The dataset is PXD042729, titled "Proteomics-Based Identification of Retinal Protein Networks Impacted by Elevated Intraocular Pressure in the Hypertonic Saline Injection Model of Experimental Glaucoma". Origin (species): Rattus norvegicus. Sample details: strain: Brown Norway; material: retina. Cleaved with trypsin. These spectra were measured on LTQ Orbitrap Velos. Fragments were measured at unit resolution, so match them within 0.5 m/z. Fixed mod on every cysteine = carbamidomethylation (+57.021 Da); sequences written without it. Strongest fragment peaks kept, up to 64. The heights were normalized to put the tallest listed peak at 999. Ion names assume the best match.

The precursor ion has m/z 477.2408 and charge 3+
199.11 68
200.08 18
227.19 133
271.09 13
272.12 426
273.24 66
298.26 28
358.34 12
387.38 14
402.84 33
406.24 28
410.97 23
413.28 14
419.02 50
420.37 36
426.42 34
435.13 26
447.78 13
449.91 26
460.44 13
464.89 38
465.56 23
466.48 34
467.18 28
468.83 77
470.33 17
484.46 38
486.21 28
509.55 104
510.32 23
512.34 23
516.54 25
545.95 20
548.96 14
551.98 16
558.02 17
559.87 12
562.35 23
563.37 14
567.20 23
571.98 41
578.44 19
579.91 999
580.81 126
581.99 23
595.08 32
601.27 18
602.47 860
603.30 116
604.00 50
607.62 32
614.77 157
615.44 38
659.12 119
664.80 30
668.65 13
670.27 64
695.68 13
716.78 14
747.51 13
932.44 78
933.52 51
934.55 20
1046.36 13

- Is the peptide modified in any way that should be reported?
  No reportable modification.

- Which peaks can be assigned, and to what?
  y2 +PR: 272.12
y4 +PD: 484.46
y8++: 509.55
y10++ +AD: 602.47
y11++ +I: 659.12
b2 +LI: 227.19
b3 +A: 298.26
b10++: 579.91
a2: 199.11

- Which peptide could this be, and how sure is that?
  #1 LIADFRDDPDPR, almost certain, 99%

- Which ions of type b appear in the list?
  b2, b3 and b10.

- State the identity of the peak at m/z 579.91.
  The peak at m/z 579.91 belongs to b10++, i.e. the first 10 residues (LIADFRDDPD), charge 2+.

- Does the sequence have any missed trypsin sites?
  Yes: after R6 (1 in all).

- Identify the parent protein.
  Aspartate aminotransferase, cytoplasmic (Got1, P13221), residues 21 to 32.